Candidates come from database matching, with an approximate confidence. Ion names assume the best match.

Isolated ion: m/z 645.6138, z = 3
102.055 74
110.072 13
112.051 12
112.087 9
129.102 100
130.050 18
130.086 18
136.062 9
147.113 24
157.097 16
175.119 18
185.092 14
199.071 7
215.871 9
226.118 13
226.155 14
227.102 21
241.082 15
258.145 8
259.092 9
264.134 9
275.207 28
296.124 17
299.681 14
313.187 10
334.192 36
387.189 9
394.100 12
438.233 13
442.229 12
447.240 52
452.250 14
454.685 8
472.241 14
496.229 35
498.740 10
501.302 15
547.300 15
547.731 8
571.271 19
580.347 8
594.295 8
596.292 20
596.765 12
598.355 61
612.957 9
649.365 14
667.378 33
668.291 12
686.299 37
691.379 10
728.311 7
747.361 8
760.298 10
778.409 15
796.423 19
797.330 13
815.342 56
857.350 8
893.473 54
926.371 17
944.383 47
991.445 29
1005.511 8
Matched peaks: none made
Likeliest peptide: unidentified
Measured neutral mass: 1933.820 Da

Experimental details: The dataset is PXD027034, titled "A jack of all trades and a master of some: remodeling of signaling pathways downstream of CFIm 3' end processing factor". The sample derives from Homo sapiens. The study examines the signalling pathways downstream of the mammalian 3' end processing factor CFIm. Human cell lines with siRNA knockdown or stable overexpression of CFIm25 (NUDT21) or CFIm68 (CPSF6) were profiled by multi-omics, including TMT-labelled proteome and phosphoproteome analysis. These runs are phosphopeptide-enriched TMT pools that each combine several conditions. Sample conditions: material: cultured cells (cell line). The mass spectrometer used for acquisition was Q Exactive HF.